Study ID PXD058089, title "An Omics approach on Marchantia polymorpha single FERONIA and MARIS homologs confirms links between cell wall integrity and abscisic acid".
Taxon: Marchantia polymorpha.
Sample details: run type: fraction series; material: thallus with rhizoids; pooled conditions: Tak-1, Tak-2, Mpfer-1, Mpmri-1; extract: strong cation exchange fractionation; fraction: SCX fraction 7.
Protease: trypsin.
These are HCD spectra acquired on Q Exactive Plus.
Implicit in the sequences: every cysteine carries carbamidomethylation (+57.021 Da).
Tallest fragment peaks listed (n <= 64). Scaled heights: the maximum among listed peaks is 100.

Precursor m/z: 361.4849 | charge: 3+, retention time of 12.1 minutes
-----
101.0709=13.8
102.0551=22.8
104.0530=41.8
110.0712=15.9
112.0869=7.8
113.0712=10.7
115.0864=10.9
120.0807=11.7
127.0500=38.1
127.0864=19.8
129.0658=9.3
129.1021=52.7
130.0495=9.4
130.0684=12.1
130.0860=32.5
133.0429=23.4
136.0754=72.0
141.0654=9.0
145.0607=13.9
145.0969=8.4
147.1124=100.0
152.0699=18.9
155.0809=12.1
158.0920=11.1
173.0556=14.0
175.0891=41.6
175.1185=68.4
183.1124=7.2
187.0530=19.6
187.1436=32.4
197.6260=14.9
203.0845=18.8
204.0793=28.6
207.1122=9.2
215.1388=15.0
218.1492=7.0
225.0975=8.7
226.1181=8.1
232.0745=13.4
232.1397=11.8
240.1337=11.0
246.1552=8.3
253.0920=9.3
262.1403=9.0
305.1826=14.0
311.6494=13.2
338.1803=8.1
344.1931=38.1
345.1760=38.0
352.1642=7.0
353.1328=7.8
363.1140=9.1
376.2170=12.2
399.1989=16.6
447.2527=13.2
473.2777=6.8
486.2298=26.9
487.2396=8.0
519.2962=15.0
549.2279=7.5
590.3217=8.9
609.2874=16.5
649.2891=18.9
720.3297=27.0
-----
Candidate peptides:
1. CAMAYSHDK: 99%
Mods: only the fixed ones | Molecular formula: C44H67N13O15S2 | Calculated mass: 1081.4321 Da | Error: +0.7 ppm | Cleavages seen: 7 of 8 | Protein match: DUF3700 domain-containing protein (AXG93_1593s1030, A0A176WNU6) | Position in protein: 52-60 | Taxon: Marchantia polymorpha | Precursor neutral mass: 1081.433 Da | Order not shown by the fragments: C1-A2
Annotated peaks: 147.1124: y1, 262.1403: y2, 399.1989: y3, 486.2298: y4, 649.2891: y5, 720.3297: y6, 232.0745: b2, 363.1140: b3, 129.1021: y1-18, 130.0860: y1-17, 133.0429: a1, 204.0793: a2, 104.0530: immonium M, 110.0712: immonium H, 136.0754: immonium Y